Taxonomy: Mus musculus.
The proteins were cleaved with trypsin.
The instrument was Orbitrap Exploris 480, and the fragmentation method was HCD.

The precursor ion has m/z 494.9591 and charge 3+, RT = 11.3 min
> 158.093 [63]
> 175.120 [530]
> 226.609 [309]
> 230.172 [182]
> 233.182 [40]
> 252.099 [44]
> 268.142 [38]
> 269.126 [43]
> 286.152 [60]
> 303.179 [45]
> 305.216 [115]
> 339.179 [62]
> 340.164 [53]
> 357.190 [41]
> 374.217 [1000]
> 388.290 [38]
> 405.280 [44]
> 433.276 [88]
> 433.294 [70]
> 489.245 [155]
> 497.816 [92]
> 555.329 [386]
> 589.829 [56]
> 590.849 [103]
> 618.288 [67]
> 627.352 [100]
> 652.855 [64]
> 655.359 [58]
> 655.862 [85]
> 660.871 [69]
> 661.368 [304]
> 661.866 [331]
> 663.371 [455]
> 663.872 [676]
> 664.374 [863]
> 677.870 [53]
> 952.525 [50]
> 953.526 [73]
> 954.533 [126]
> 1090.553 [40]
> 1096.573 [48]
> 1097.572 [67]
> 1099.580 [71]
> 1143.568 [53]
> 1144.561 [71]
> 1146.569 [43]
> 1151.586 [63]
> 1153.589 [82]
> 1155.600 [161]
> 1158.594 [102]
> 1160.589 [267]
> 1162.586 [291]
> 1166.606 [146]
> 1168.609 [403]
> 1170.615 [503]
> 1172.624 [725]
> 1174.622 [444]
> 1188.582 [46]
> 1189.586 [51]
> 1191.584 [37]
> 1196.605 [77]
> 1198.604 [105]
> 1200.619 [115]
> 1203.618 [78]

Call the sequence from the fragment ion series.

Precursor record: m/z 494.9591 | charge 3+ | neutral mass 1481.855 Da.

y ladder, starting at 19.018 for water plus a proton, read from the C-terminus:
y1 175.120: +156.102 = R
y2 303.179: +128.059 = Q
y3 374.217: +71.038 = A
y4 489.245: +115.028 = D
y5 618.288: +129.043 = E
Last y ion to MH+: 864.57 = maybe K(+304.21) + Q, after taking off the terminal +304.21; order not shown

Result: {864.57}EDAQR, incomplete where a mass is shown.

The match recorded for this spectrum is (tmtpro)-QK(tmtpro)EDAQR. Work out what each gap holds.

Gap 864.57 -> (tmtpro)-QK(tmtpro) (864.568)
Total: 1481.845 Da calculated, 1481.855 Da from the precursor.

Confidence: secure
Assignments:
m/z 158.09: y1-NH3+
m/z 175.12: y1+
m/z 286.15: y2-NH3+
m/z 303.18: y2+
m/z 305.22: tag ion
m/z 357.19: y3-NH3+
m/z 374.22: y3+
m/z 405.28: a1+
m/z 433.28: b1+
m/z 433.29: b2++
m/z 489.25: y4+
m/z 497.82: b3++
m/z 555.33: b4++
m/z 590.85: b5++
m/z 618.29: y5+